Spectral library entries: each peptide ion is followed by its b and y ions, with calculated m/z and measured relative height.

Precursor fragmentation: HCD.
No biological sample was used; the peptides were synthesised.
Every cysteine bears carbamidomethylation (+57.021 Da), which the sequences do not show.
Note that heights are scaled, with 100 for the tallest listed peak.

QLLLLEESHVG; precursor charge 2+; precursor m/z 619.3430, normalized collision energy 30
175.108	7	y2
242.150	65	b2
312.167	32	y3
355.234	65	b3
399.199	28	y4
442.230	3	y8²⁺
468.318	14	b4
528.241	25	y5
657.284	64	y6
770.368	100	y7
883.452	68	y8
996.536	61	y9
1109.620	4	y10

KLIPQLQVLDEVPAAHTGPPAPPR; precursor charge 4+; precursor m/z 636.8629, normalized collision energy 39
175.119	17	y1
226.665	1	b4²⁺
242.186	9	b2
269.161	3	y5²⁺
272.172	6	y2
290.694	7	b5²⁺
317.687	8	y6²⁺
347.237	6	b6²⁺
355.270	80	b3
369.224	46	y3
390.212	2	y12³⁺
411.266	3	b7²⁺
440.262	9	y4
452.323	2	b4
460.800	4	b8²⁺
465.251	23	y9²⁺
466.249	2	y14³⁺
500.770	11	y10²⁺
536.288	10	y11²⁺
537.314	30	y5
542.286	1	y16³⁺
580.382	45	b5
584.815	99	y12²⁺
634.367	71	y6
691.389	100	y7
698.376	2	y20³⁺
698.870	2	y14²⁺
756.384	8	y15²⁺
792.436	90	y8
812.926	2	y16²⁺
821.524	35	b7
862.460	1	y17²⁺
920.593	26	b8
929.495	37	y9
1000.532	19	y10
1033.677	3	b9
1071.569	16	y11
1148.704	5	b10
1168.622	83	y12
1267.691	3	y13
1277.746	6	b11
1396.733	1	y14
1511.760	2	y15

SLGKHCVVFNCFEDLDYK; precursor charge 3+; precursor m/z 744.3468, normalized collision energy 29
147.113	27	y1
201.123	29	b2
258.145	5	b3
310.176	100	y2
342.168	11	b6²⁺
391.703	27	b7²⁺
425.203	22	y3
441.237	31	b8²⁺
514.771	28	b9²⁺
538.287	27	y4
545.232	12	y8²⁺
571.792	24	b10²⁺
602.253	10	y9²⁺
651.808	24	b11²⁺
653.314	37	y5
675.787	5	y10²⁺
683.329	19	b6
725.342	8	b12²⁺
782.357	86	y6
789.863	4	b13²⁺
847.377	27	b14²⁺
881.466	50	b8
923.400	5	y14²⁺
929.425	81	y7
961.432	20	b16²⁺
1015.959	30	y16²⁺
1028.535	22	b9
1042.964	4	b17²⁺
1089.456	63	y8
1142.578	16	b10
1203.499	57	y9
1350.567	44	y10
1449.677	9	b12

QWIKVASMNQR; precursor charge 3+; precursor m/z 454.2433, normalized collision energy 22
175.119	8	y1
209.114	6	y3²⁺
274.634	19	y4²⁺
303.178	14	y2
315.145	8	b2
318.150	19	y5²⁺
353.669	11	y6²⁺
403.203	6	y7²⁺
417.220	100	y3
467.250	83	y8²⁺
523.792	83	y9²⁺
548.261	47	y4
616.832	22	y10²⁺
635.293	97	y5
706.330	33	y6
805.398	14	y7

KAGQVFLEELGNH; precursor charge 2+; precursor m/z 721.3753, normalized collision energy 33
156.077	100	y1
200.139	11	b2
257.161	6	b3
270.120	22	y2
327.141	31	y3
385.219	5	b4
440.225	23	y4
484.288	14	b5
569.268	10	y5
631.356	7	b6
657.328	1	y12²⁺
698.310	11	y6
744.440	7	b7
811.394	10	y7
873.483	5	b8
958.463	15	y8
1002.525	8	b9
1057.531	6	y9
1115.609	4	b10
1172.631	3	b11
1242.611	5	y11
1286.674	4	b12
1313.648	3	y12

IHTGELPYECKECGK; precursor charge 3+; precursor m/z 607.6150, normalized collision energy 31
147.113	5	y1
204.134	10	y2
251.150	100	b2
352.198	12	b3
364.165	18	y3
374.703	8	b7²⁺
391.170	20	y6²⁺
455.691	3	y7²⁺
493.208	14	y4
537.223	5	y8²⁺
538.262	31	b5
585.750	93	y9²⁺
621.302	17	y5
642.292	32	y10²⁺
651.346	34	b6
706.813	6	y11²⁺
735.324	33	y12²⁺
781.333	37	y6
785.847	88	y13²⁺
854.377	7	y14²⁺
910.376	41	y7
1040.505	3	b9
1073.439	23	y8
1170.492	75	y9

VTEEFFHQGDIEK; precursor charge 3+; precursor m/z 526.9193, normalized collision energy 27
147.113	7	y1
201.123	19	b2
276.155	3	y2
389.239	6	y3
413.706	4	y7²⁺
487.241	5	y8²⁺
560.775	13	y9²⁺
561.288	11	y5
625.296	18	y10²⁺
689.346	8	y6
689.817	71	y11²⁺
740.341	100	y12²⁺
826.405	9	y7
973.474	5	y8
1120.542	3	y9
1249.585	1	y10

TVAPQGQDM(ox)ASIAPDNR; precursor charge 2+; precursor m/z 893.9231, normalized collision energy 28
175.119	1	y1
201.123	8	b2
272.160	4	b3
289.162	11	y2
501.242	37	y4
572.279	24	y5
685.363	4	y6
709.820	2	y13²⁺
758.346	100	y14²⁺
772.395	7	y7
793.865	38	y15²⁺
843.432	3	y8
944.414	3	b9
990.467	4	y9
1015.451	6	b10
1105.494	4	y10
1215.567	2	b12
1233.553	1	y11
1286.604	3	b13
1290.574	6	y12
1515.686	4	y14

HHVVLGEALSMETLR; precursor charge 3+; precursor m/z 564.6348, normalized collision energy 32
175.119	9	y1
237.135	2	b4²⁺
275.125	12	b2
288.203	3	y2
293.677	2	b5²⁺
322.187	5	b6²⁺
325.171	2	y5²⁺
368.687	1	y6²⁺
374.194	9	b3
386.709	26	b7²⁺
389.251	12	y3
422.227	18	b8²⁺
425.229	2	y7²⁺
473.262	19	b4
478.769	1	b9²⁺
518.293	30	y4
522.285	4	b10²⁺
586.346	16	b5
643.367	10	b6
649.334	34	y5
736.366	100	y6
772.410	49	b7
843.447	48	b8
849.450	24	y7
920.487	8	y8
956.531	3	b9
1043.563	2	b10
1106.551	3	y10

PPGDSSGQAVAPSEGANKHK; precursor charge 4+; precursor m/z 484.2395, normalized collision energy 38
147.113	15	y1
195.113	2	b2
252.134	5	b3
284.172	31	y2
323.170	8	y9³⁺
327.688	2	y6²⁺
367.161	42	b4
392.209	2	y7²⁺
412.267	5	y3
435.725	17	y8²⁺
454.193	16	b5
484.251	100	y9²⁺
519.770	37	y10²⁺
526.310	7	y4
541.225	14	b6
569.304	2	y11²⁺
597.347	5	y5
598.247	25	b7
604.823	1	y12²⁺
654.368	31	y6
726.305	48	b8
783.411	22	y7
797.342	38	b9
870.443	56	y8
896.411	3	b10
967.496	30	y9
1038.533	7	y10

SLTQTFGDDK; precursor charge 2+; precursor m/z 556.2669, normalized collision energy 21
147.113	2	y1
201.123	47	b2
262.140	10	y2
302.171	14	b3
377.167	2	y3
405.685	2	y7²⁺
430.230	4	b4
434.188	12	y4
456.209	65	y8²⁺
512.751	4	y9²⁺
531.277	6	b5
581.257	18	y5
678.346	2	b6
682.304	33	y6
810.363	28	y7
850.394	3	b8
911.411	100	y8